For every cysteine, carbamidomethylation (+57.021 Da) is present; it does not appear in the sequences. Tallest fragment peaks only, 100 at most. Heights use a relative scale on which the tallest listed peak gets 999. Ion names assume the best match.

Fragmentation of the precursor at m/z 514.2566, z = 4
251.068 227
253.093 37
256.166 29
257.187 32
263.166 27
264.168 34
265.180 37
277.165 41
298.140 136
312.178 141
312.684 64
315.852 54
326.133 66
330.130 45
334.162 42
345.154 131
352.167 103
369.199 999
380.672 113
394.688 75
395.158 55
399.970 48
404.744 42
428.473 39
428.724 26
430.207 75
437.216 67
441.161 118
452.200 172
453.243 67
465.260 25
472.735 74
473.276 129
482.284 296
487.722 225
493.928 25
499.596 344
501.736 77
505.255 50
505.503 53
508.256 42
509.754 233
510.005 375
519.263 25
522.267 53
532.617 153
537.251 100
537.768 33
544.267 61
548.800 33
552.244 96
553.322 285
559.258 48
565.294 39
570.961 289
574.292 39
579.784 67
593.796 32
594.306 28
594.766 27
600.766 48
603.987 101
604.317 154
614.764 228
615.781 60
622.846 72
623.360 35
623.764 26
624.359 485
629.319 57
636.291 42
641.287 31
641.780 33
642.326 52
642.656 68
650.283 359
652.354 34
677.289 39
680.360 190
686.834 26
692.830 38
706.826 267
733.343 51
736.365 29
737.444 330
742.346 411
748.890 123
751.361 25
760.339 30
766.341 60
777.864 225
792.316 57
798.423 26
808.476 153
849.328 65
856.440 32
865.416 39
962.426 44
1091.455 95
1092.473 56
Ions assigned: 312.18 -> y2+; 369.20 -> y3+; 482.28 -> y4+; 553.32 -> y5+; 277.17 -> y5++; 624.36 -> y6+; 312.68 -> y6++; 737.44 -> y7+; 808.48 -> y8+; 404.74 -> y8++; 473.28 -> y9++; 315.85 -> y9+++; 622.85 -> y12++; 680.36 -> y13++; 748.89 -> y14++; 499.60 -> y14+++; 798.42 -> y15++; 532.62 -> y15+++; 570.96 -> y16+++; 428.47 -> y16++++; 603.99 -> y17+++; 453.24 -> y17++++; 642.33 -> y18+++; 623.76 -> b11++; 465.26 -> y4-NH3+; 326.13 -> b3-H2O+; 441.16 -> b4-H2O+; 677.29 -> b6-H2O+; 792.32 -> b7-H2O+; 849.33 -> b8-H2O+; 962.43 -> b9-H2O+; 1091.46 -> b10-H2O+; 614.76 -> b11-H2O++; 650.28 -> b12-H2O++; 706.83 -> b13-H2O++; 742.35 -> b14-H2O++; 777.86 -> b15-H2O++; 509.75 -> parent-H2O++++; 510.01 -> parent-NH3++++; 253.09 -> HD internal; 256.17 -> ALA internal; 330.13 -> DVD internal; 437.22 -> GLEH internal; 428.72 -> y16++++ iso1; 604.32 -> y17+++ iso1; 642.66 -> y18+++ iso1
Best match: EDVDVHDGLEHALAALGHR
Chance of being right: 0.99
PTMs: none
Chemical formula: C87H136N28O30
Theoretical neutral mass: 2052.9977 Da
Precursor mass error: -0.2 ppm
Matched intensity: 70%
Bond coverage: 15 of 18
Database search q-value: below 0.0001
Source protein: histidine kinase (Q8VQZ4)
Species: Myxococcus xanthus
Observed mass: 2052.997 Da
Stretches of unproven order: G8-E10, H18-R19

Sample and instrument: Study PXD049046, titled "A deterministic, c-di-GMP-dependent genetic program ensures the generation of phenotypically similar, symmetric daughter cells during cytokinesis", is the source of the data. The biological source of the sample is Myxococcus xanthus. Experimental condition: material: cells; treatment: biotin 100 µM and cephalexin 35 µg/ml; time: 4 h; medium: 1% CTT liquid medium; extract: streptavidin enrichment of biotinylated proteins, on-bead tryptic digest. Protein cleavage by trypsin. Instrument and fragmentation method: Orbitrap Exploris 480, HCD.